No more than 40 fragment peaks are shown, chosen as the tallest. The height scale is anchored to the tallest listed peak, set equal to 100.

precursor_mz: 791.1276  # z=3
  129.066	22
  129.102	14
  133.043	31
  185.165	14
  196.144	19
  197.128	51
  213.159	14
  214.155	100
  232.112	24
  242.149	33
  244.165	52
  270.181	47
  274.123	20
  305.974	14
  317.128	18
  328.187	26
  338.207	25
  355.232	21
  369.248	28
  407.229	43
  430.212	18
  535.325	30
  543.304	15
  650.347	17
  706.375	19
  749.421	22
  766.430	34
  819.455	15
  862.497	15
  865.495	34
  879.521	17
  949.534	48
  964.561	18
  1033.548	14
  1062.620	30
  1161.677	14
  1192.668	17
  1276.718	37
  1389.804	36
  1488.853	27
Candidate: QILC[Carbamidomethyl]VGLVVLDVISLVDKYPK (confident, 99%)
PTMs: carbamidomethylation on C4
Calculated monoisotopic mass: 2370.3596 Da
Matched intensity: 82%
Backbone bonds with an ion: 15 of 20
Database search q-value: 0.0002
Protein: Ketohexokinase (KHK, P50053)
Protein's organism: Homo sapiens
Precursor neutral mass: 2370.361 Da
Ion assignments:
  129.066	22 = unassigned
  129.102	14 = y1-H2O
  133.043	31 = Imm-C(cam)
  185.165	14 = int. LV-CO
  196.144	19 = unassigned
  197.128	51 = unassigned
  213.159	14 = int. LV
  214.155	100 = a2
  232.112	24 = unassigned
  242.149	33 = b2
  244.165	52 = y2
  270.181	47 = int. VGL
  274.123	20 = int. LC[Carbamidomethyl]
  305.974	14 = unassigned
  317.128	18 = int. C[Carbamidomethyl]VG
  328.187	26 = int. VLD
  338.207	25 = b3-NH3
  355.232	21 = b3
  369.248	28 = int. VGLV
  407.229	43 = y3
  430.212	18 = int. LC[Carbamidomethyl]VG
  535.325	30 = y4
  543.304	15 = unassigned
  650.347	17 = y5
  706.375	19 = unassigned
  749.421	22 = y6
  766.430	34 = b7-H2O
  819.455	15 = unassigned
  862.497	15 = y7
  865.495	34 = b8-H2O
  879.521	17 = y16++
  949.534	48 = y8
  964.561	18 = b9-H2O
  1033.548	14 = unassigned
  1062.620	30 = y9
  1161.677	14 = y10
  1192.668	17 = b11-H2O
  1276.718	37 = y11
  1389.804	36 = y12
  1488.853	27 = y13

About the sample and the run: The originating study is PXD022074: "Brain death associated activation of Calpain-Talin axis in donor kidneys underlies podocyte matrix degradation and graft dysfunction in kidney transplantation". Species sampled: Homo sapiens. Experimental condition: run type: fraction series; material: kidney cortex biopsy, pooled; fraction: gel slice 17. Digestion protease: trypsin. Instrument | Q Exactive HF.